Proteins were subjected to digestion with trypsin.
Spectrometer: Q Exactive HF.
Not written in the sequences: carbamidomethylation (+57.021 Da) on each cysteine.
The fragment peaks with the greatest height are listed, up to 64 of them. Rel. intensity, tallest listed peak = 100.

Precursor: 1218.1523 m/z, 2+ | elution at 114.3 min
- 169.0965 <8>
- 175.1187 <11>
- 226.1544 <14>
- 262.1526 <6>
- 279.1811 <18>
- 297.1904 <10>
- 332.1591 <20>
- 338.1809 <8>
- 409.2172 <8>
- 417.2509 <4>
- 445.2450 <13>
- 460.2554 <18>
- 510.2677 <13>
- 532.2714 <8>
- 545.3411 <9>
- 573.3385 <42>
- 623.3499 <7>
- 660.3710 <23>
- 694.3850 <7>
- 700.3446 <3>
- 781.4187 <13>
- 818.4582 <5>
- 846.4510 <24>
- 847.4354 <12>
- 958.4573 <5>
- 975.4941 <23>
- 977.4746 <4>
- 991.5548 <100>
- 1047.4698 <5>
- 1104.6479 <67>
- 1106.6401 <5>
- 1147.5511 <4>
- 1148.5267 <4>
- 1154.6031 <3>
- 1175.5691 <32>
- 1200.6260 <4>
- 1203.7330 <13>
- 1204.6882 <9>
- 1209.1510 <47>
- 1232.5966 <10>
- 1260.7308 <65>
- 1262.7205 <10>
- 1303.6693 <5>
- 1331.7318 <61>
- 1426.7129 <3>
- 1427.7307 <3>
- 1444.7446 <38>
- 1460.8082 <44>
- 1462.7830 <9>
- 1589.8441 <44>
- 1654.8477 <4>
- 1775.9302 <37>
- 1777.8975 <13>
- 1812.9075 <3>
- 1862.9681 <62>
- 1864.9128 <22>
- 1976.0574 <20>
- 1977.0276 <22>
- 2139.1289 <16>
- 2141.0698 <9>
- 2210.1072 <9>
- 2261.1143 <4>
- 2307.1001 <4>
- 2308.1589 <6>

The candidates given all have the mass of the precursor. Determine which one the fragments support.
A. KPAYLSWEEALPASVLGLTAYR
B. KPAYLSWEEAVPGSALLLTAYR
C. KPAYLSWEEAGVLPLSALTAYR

C, KPAYLSWEEAGVLPLSALTAYR. Matched ions (b and y): 21 for A, 21 for B and 26 for C.

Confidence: 0.99
Annotation: 991.5548 is y9; 1104.6479 is y10; 1260.7308 is y12; 1862.9681 is y17; 1209.1510 is p-H2O^2; 1460.8082 is y14; 1589.8441 is y15; 573.3385 is b5; 1444.7446 is b13; 1775.9302 is y16; 1175.5691 is b10; 846.4510 is b7; 660.3710 is b6; 975.4941 is b8; 332.1591 is int PAY; 1976.0574 is y18; 279.1811 is b3-H2O; 460.2554 is b4; 2139.1289 is y19; 226.1544 is b2; 781.4187 is y7; 445.2450 is int PAYL; 510.2677 is y4; 175.1187 is y1; 297.1904 is b3; 1232.5966 is b11; 545.3411 is a5; 338.1809 is y2; 409.2172 is y3; 169.0965 is int PA; 623.3499 is y5; 694.3850 is y6; 818.4582 is a7; 958.4573 is b8-NH3; 1427.7307 is b13-NH3